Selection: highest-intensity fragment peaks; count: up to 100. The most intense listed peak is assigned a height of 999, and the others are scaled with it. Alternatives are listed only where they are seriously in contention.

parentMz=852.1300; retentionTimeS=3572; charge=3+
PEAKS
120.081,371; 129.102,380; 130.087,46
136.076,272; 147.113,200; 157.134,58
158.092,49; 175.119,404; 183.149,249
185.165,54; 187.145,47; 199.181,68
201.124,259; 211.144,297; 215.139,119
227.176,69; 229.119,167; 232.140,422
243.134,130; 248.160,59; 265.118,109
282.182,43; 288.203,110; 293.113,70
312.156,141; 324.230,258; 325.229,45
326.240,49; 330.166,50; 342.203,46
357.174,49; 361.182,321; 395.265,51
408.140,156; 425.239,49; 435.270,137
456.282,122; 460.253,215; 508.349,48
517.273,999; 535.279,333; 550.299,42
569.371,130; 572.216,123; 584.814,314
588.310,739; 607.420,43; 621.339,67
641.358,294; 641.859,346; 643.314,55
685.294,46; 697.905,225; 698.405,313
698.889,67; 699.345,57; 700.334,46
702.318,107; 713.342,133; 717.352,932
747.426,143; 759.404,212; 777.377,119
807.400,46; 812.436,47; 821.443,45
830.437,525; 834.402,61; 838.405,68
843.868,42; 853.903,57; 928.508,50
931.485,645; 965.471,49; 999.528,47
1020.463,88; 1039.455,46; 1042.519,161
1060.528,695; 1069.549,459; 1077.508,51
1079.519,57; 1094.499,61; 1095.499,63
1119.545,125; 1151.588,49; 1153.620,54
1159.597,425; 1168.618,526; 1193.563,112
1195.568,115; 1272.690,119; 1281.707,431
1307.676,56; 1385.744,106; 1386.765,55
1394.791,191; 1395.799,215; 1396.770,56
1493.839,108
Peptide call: KLDVLEGENAVLLVETLEAGVEGR picked at isotope +1 (prob. 90%)
Formula: C111H189N29O39 | Calculated monoisotopic mass: 2552.3697 Da | Matched intensity: 67% | Taxon: Homo sapiens | Neutral mass: 2553.368 Da (M+1 peak) | Residues whose order the peaks leave open: K1-V4, G7-A10
Fragment ions: y1-NH3 = 158.092, y1 = 175.119, int TL-CO = 187.145, int LL-CO = 199.181, int LD-CO = 201.124, int TL = 215.139, int LL = 227.176, int LD = 229.119, y2 = 232.140, int LE = 243.134, int VET-H2O = 312.156, int VET = 330.166, int VLE = 342.203, int EAGV = 357.174, y3 = 361.182, b4 = 456.282, y4 = 460.253, y5 = 517.273, b10++ = 535.279, b5 = 569.371, b11++ = 584.814, y6 = 588.310, b12++ = 641.358, b12++ isotope = 641.859, b13++ = 697.905, b6 = 698.405, y7-H2O = 699.345, y7-NH3 = 700.334, y7 = 717.352, b14++ = 747.426, y8 = 830.437, y9 = 931.485, y10-H2O = 1042.519, y10 = 1060.528, b10 = 1069.549, b11-NH3 = 1151.588, y11 = 1159.597, b11 = 1168.618, y12 = 1272.690, b12 = 1281.707, b13 = 1394.791, b13 isotope = 1395.799

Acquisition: The biological material was derived from Homo sapiens. Proteins were proteolysed with trypsin. Acquired with HCD fragmentation.